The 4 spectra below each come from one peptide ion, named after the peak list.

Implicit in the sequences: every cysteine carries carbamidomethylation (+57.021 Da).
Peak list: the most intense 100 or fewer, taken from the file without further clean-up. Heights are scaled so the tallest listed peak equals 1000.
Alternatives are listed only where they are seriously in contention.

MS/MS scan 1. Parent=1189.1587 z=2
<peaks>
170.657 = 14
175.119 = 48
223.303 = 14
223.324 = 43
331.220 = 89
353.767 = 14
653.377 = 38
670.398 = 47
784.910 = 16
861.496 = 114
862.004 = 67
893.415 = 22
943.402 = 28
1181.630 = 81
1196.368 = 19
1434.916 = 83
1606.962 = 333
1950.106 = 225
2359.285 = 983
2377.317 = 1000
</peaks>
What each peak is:
y1+: 175.12
y2+: 331.22
y5+: 670.40
y12+: 1434.92
y14+: 1606.96
y15++: 861.50
y17+: 1950.11
b9+: 943.40
y5-NH3+: 653.38
precursor+: 2377.32
y15++ isotope: 862.00
Rank 1: QALDIDDGDLVQVIVIPIERR (confidence 90%)

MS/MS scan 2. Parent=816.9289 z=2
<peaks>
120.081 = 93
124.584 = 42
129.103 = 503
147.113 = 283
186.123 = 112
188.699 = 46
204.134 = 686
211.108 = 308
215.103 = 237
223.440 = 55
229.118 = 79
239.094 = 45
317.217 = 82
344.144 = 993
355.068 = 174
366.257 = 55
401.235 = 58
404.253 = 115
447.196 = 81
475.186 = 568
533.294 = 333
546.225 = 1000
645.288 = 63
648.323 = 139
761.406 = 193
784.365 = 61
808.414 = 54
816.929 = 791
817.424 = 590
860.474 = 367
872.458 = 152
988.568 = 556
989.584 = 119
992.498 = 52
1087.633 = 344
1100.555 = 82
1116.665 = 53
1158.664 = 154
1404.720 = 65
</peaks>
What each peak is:
y1+: 147.11
y2+: 204.13
y3+: 317.22
y4+: 404.25
y5+: 533.29
y6+: 648.32
y7+: 761.41
y8+: 860.47
y9+: 988.57
y10+: 1087.63
y11+: 1158.66
y13+: 1404.72
b2+: 229.12
b3+: 344.14
b4+: 475.19
b5+: 546.23
b6+: 645.29
b8+: 872.46
b10+: 1100.56
y1-H2O+: 129.10
y2-H2O+: 186.12
b2-H2O+: 211.11
precursor-NH3++: 808.41
precursor++: 816.93
VD internal: 215.10
precursor++ isotope: 817.42
Rank 1: (ac)-SVDMAVKVLDESLGK (confidence 99%)

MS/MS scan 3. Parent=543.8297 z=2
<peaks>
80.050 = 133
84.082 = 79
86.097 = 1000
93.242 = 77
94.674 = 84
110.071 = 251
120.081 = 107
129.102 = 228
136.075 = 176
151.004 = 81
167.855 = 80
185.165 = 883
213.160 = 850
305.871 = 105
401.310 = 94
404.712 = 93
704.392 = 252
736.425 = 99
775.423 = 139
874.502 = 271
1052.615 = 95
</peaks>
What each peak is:
y8+: 704.39
y9+: 775.42
y10+: 874.50
b2+: 213.16
y1-H2O+: 129.10
a2+: 185.17
immonium K-NH3: 84.08
immonium L/I: 86.10
Rank 1: IVVAGVTSGVGK (confidence 90%)

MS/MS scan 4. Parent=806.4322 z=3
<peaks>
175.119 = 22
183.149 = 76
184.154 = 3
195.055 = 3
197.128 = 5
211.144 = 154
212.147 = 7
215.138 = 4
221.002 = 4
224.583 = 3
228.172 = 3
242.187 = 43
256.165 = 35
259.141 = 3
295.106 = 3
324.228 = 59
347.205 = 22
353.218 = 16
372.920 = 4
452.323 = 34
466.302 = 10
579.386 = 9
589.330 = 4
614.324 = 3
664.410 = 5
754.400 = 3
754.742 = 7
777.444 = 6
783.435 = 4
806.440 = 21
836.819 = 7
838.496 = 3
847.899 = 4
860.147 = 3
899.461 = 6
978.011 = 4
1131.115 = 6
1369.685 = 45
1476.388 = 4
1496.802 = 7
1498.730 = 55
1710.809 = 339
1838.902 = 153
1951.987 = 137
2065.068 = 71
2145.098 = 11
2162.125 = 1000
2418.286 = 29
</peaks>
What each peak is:
y1+: 175.12
y3+: 347.21
y5+: 589.33
y7+: 899.46
y11+: 1369.69
y12+: 1498.73
y14+: 1710.81
y15+: 1838.90
y16+: 1951.99
y17+: 2065.07
y18+: 2162.13
y19+++: 754.40
b3+: 256.17
b4+: 353.22
b5+: 466.30
b6+: 579.39
y2-NH3+: 259.14
y18-NH3+: 2145.10
a3+: 228.17
PL-CO internal: 183.15
VP internal: 197.13
PL internal: 211.14
LK internal: 242.19
PLL internal: 324.23
PLLK internal: 452.32
PL-CO internal isotope: 184.15
PL internal isotope: 212.15
Rank 1: GVVPLLKPDEARNEYFIEATR (confidence 90%)

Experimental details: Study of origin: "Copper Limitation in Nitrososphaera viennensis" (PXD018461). The sample comes from Nitrososphaera viennensis EN76. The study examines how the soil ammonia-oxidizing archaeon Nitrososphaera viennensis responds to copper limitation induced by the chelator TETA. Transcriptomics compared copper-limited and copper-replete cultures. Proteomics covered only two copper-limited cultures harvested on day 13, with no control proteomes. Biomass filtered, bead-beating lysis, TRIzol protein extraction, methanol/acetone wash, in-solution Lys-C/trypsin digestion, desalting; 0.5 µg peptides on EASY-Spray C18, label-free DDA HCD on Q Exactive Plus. Cleavage enzyme: trypsin. The data come from Q Exactive Plus. These are deconvoluted peaks, so an ion of higher charge, the precursor included, can appear at its 1+ m/z.